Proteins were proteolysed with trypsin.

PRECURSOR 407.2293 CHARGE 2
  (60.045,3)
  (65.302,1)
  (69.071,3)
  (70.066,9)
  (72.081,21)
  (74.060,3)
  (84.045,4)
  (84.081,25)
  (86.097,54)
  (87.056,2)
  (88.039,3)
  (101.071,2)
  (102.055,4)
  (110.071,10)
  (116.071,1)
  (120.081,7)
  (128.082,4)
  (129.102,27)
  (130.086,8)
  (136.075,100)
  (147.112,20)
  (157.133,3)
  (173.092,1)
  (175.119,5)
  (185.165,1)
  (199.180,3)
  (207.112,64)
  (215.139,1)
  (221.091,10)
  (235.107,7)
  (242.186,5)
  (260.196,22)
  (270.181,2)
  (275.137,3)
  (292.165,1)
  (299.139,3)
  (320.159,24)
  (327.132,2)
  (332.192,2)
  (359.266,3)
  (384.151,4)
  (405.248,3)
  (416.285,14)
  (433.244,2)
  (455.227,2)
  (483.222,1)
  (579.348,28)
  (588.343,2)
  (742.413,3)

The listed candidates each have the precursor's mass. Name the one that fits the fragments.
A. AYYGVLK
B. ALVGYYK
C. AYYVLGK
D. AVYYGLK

A
Matched fragment ions of the b and y series: 7 for A, 2 for B, 5 for C and 3 for D.

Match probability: 99%
Peak assignments:
- 147.112: y1
- 260.196: y2
- 359.266: y3
- 416.285: y4
- 579.348: y5
- 742.413: y6
- 235.107: b2
- 129.102: y1-H2O
- 130.086: y1-NH3
- 242.186: y2-H2O
- 207.112: a2
- 221.091: int YG
- 270.181: int GVL
- 299.139: int YY-CO
- 320.159: int YGV
- 327.132: int YY
- 384.151: int YYG
- 433.244: int YGVL
- 483.222: int YYGV
- 72.081: V immonium
- 84.081: K-NH3 immonium
- 86.097: L/I immonium
- 136.075: Y immonium